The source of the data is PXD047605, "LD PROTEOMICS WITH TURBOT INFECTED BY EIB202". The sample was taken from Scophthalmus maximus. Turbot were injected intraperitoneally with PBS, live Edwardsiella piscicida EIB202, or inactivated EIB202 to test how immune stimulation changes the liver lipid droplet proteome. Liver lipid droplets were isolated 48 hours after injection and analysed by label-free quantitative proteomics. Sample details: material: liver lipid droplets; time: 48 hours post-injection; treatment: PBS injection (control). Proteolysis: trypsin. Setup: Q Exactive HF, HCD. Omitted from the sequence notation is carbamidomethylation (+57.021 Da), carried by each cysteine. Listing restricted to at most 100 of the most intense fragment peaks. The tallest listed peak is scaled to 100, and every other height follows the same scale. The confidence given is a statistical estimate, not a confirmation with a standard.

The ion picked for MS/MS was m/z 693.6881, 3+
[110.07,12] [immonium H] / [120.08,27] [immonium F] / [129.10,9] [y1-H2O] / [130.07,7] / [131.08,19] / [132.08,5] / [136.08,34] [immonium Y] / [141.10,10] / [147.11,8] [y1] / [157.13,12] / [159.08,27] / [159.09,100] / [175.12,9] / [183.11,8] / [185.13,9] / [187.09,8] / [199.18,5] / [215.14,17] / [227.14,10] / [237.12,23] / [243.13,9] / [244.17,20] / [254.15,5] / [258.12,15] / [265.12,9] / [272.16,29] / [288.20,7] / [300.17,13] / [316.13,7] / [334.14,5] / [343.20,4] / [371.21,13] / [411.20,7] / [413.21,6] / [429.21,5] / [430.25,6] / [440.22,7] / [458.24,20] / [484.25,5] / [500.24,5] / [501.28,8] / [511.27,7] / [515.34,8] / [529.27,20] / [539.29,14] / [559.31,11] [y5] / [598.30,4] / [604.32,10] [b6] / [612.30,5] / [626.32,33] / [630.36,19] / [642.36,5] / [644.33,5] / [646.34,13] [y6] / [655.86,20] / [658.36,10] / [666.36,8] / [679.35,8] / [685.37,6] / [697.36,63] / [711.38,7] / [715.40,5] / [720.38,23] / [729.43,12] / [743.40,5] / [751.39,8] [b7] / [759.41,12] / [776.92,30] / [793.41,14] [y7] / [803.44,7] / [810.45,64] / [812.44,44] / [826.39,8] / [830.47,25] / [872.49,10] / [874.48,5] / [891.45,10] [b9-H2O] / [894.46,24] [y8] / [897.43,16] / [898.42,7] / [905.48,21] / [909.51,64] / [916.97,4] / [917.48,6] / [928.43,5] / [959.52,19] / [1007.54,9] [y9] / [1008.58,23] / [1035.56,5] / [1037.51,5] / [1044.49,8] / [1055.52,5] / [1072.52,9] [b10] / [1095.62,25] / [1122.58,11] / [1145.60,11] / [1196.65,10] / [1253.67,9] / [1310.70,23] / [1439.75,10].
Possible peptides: {"IHAGPQFASYLTFSPSEVK": "90%"}
Modifications: none
Chemical formula: C97H143N23O28
Precursor mass error: -2.3 ppm
Looks chimeric with: SALWALEGGTSVVIASGTHPK, 3+, precursor 694.37. Ions: b2 159.08, y2 244.17, b3 272.16, b4 458.24, b5 529.27, y5 539.29, y6 626.32, b6 642.36, y7 697.36, y8 810.45, y9 909.51, y10 1008.58, y11 1095.62, y14 1310.70, y15 1439.75